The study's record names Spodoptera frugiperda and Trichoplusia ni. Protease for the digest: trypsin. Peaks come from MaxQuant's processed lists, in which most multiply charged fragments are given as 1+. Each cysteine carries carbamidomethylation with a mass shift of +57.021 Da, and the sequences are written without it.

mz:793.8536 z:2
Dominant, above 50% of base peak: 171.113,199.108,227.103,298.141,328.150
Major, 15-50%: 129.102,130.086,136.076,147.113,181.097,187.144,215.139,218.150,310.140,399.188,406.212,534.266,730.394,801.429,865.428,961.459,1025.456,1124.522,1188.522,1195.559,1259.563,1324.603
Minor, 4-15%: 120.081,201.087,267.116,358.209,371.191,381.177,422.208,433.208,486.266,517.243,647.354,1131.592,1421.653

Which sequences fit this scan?
#1 TPEAYCAM[Oxidation]IQGMAK (confident)

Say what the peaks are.
129.102 is y_1-H2O | 130.086 is y_1-NH3 | 136.076 is imm Y | 147.113 is y_1 | 171.113 is a_2 | 181.097 is b_2-H2O | 199.108 is b_2 | 201.087 is int(EA) | 218.150 is y_2 | 227.103 is int(PE) | 298.141 is int(PEA) | 310.140 is b_3-H2O | 328.150 is b_3 | 371.191 is a_4 | 381.177 is b_4-H2O | 399.188 is b_4 | 406.212 is y_4 | 517.243 is y_5-NH3 | 534.266 is y_5 | 647.354 is y_6 | 730.394 is y_7-CH4SO | 801.429 is y_8-CH4SO | 865.428 is y_8 | 961.459 is y_9-CH4SO | 1025.456 is y_9 | 1124.522 is y_10-CH4SO | 1188.522 is y_10 | 1195.559 is y_11-CH4SO | 1259.563 is y_11 | 1324.603 is y_12-CH4SO | 1421.653 is y_13-CH4SO